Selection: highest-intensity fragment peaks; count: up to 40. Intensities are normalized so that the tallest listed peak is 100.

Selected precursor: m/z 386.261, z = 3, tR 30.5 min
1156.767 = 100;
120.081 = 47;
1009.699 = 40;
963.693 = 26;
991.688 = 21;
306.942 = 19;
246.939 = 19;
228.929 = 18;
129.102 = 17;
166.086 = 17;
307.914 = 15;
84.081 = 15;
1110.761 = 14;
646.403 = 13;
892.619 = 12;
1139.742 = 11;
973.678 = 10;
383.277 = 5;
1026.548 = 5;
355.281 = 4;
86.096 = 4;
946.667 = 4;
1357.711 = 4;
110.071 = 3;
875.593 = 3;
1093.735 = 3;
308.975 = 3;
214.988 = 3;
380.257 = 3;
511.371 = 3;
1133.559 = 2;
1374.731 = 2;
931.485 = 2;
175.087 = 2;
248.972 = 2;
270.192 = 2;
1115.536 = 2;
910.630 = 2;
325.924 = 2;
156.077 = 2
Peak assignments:
* 166.086 = y1 +F
* 646.403 = y5
* 270.192 = b2 +RI
* 383.277 = b3 +I
* 511.371 = b4 +K
* 892.619 = b7 +PRK
* 991.688 = b8 +V
* 875.593 = b7-NH3
* 973.678 = b8-H2O
* 355.281 = a3
* 963.693 = a8
* 380.257 = precursor-H2O³⁺
* 1156.767 = precursor
* 84.081 = imm K-NH3
* 86.096 = imm L/I
* 120.081 = imm F
Best candidate: RIIKPRKVF
Est. probability: 99%
PTMs: none | Backbone bonds with an ion: 5 of 8 | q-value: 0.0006 | Protein match: 5'-3' exoribonuclease 1 (XRN1, Q8IZH2) | Protein positions: 73-81 | Species: Homo sapiens | Measured neutral mass: 1155.761 Da

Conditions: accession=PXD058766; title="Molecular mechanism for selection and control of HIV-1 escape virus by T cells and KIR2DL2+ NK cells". The study covers Homo sapiens and Human immunodeficiency virus 1. The study examines how HLA-C*12:02-restricted CD8+ T cells select an HIV-1 Pol escape mutant (PolV472A) and how KIR2DL2+ NK cells recognise cells infected with it. HLA class I immunopeptidomes were profiled from CD4.221-C*12:02 cells infected with wild-type NL4-3 or the PolV472A mutant virus, each sample split into odd and even HPLC fraction pools. Sample conditions: strain: CD4.221-C*12:02; material: B lymphoblastoid cells; treatment: HIV-1 NL4-3 PolV472A infection; genotype: virus Pol V472A mutant; time: 3 days post infection; extract: HLA class I peptides (W6/32 immunoprecipitation); fraction: odd fraction pool. The spectra come from peptides that were not subjected to protease digestion. Mass spectrometer used: Q Exactive HF.